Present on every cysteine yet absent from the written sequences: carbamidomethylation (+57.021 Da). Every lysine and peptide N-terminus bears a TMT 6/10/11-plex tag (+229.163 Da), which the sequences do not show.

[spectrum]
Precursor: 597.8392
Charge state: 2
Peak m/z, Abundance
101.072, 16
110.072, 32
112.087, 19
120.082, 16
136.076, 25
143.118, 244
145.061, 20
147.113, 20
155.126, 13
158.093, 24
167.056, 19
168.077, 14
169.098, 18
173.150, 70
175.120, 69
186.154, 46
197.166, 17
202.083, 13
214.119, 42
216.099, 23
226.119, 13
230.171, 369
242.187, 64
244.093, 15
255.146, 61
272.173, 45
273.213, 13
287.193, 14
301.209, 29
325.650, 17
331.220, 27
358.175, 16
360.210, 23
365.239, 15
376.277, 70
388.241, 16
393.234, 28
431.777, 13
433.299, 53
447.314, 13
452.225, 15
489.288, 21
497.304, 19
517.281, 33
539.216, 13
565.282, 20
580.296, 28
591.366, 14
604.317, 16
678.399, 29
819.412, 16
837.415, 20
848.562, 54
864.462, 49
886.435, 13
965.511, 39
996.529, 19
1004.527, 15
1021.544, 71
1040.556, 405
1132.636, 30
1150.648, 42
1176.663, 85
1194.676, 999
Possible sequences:
#1 TGESGTGK, 0.75
Peaks accounted for: y1 376.277, y2 433.299, y4 591.366, y5 678.399, y7 864.462, b1 331.220, b2 388.241, b3 517.281, b4 604.317, b7 819.412, a3 489.288, parent 1194.676, intact tag 230.171

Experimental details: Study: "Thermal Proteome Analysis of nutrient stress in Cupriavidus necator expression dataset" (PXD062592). Source organism: Cupriavidus necator H16. Recorded for this sample: strain: H16; material: cells. Proteins were proteolysed with trypsin. Mass spectrometer used: Q Exactive. Charge deconvolution was applied to those fragments whose charge was readable.